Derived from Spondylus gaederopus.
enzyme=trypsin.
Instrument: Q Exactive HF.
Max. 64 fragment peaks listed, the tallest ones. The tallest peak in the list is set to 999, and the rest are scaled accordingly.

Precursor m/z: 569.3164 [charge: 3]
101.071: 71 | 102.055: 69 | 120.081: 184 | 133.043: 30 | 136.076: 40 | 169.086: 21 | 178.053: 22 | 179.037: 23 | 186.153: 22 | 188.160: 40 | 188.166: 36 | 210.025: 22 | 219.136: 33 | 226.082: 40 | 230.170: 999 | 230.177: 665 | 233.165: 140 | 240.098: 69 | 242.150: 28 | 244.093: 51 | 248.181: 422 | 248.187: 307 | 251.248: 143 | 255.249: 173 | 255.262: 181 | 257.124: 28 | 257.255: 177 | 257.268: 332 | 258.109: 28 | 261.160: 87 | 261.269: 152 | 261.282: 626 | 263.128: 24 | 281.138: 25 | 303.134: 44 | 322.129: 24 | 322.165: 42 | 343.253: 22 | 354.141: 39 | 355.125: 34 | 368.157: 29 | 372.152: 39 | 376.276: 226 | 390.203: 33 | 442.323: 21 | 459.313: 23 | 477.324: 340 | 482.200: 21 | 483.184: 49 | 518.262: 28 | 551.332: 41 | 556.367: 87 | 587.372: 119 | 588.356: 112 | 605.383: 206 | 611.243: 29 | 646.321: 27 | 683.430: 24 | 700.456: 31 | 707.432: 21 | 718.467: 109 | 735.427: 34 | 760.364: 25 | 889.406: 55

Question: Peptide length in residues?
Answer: Its length is 12 residues.

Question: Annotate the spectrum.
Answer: 376.28 y1, 477.32 y2, 261.16 b2, 390.20 b3, 518.26 b4, 646.32 b5, 760.36 b6, 459.31 y2-H2O, 588.36 y3-H2O, 233.17 a2, 101.07 Q immonium, 102.06 E immonium, 120.08 F immonium, 230.17 cleaved tag

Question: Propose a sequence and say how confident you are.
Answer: {"FLEQQNQVLETK(+229.16)": "99%"}

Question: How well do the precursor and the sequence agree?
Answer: We calculate m/z 569.3156, so the error is +1.4 ppm.

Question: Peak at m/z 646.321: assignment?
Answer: The ion b5 accounts for m/z 646.321: the first 5 residues (FLEQQ), charge 1+.

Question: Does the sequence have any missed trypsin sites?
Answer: Zero.

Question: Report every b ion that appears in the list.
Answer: b2, b3, b4, b5 and b6.